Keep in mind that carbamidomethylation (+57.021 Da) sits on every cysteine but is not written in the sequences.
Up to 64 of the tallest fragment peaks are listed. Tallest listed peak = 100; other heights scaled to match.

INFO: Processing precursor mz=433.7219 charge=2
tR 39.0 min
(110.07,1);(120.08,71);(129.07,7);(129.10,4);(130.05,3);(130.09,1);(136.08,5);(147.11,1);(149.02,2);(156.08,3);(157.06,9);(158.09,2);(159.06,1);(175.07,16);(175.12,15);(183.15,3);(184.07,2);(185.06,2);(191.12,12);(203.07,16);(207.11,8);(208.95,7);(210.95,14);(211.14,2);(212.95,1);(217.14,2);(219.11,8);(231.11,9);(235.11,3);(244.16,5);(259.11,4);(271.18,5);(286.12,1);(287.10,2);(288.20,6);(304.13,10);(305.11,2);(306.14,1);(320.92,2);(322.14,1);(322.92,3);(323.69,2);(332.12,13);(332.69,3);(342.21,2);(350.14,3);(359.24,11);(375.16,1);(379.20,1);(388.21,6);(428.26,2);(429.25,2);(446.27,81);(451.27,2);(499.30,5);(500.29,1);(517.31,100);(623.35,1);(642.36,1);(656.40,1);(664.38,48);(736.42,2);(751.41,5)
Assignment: N[+0.9840]SFASALR
Match confidence: confident, 99%
PTMs: deamidation on N1
Formula: C37H59N11O13
Monoisotopic mass: 865.4294 Da
Mass error: -0.2 ppm
Matched intensity: 78%
Bond coverage: 7 of 7
Protein's organism: Homo sapiens
Observed mass: 865.429 Da
Ions assigned: 175.12 y1; 288.20 y2; 359.24 y3; 446.27 y4; 517.31 y5; 664.38 y6; 332.69 y6^2+; 751.41 y7; 203.07 b2; 350.14 b3; 158.09 y1-17; 271.18 y2-17; 342.21 y3-17; 428.26 y4-18; 429.25 y4-17; 499.30 y5-18; 323.69 y6-18^2+; 185.06 b2-18; 332.12 b3-18; 175.07 a2; 322.14 a3; 191.12 FA-28 internal; 207.11 SF-28 internal; 219.11 FA internal; 235.11 SF internal; 306.14 SFA internal; 120.08 immonium F

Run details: Biological source: Homo sapiens. Proteins were digested with trypsin. Tandem mass spectra were obtained by HCD.